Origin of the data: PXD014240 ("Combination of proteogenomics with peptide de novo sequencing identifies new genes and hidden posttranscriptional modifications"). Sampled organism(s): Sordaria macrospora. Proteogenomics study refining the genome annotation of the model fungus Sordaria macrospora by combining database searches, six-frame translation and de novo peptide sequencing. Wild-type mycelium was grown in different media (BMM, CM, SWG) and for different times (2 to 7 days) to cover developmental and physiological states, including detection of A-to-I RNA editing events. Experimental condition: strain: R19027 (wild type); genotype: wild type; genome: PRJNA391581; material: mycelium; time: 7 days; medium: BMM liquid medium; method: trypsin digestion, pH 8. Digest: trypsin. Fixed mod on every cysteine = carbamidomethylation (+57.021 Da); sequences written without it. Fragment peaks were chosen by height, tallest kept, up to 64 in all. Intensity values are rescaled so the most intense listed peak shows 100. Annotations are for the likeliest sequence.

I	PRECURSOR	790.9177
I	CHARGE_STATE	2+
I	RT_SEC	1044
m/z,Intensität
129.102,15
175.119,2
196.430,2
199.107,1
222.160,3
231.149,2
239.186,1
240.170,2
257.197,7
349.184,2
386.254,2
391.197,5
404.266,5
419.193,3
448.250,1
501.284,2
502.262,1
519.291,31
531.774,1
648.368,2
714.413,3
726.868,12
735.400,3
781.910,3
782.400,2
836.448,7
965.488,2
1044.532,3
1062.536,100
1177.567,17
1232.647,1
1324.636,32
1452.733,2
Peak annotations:
m/z 175.12: y1 +R
m/z 349.18: y3 +SS
m/z 448.25: y4 +V
m/z 648.37: y6 +SI
m/z 735.40: y7 +S
m/z 836.45: y8 +T
m/z 965.49: y9 +E
m/z 1062.54: y10 +P
m/z 531.77: y10++
m/z 1177.57: y11 +D
m/z 1324.64: y12 +F
m/z 1452.73: y13 +K
m/z 726.87: y13++
m/z 257.20: b2 +KK
m/z 404.27: b3 +F
m/z 519.29: b4 +D
m/z 1232.65: b11
m/z 1044.53: y10-H2O
m/z 239.19: b2-H2O
m/z 240.17: b2-NH3
m/z 386.25: b3-H2O
m/z 501.28: b4-H2O
m/z 502.26: b4-NH3
m/z 781.91: precursor-H2O++
m/z 782.40: precursor-NH3++
m/z 391.20: int(KFD)
Call: KKFDPETSSIVSSR - firm
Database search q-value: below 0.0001
Taxon: Sordaria macrospora
Measured neutral mass: 1579.821 Da
Order taken from the database: S9-I10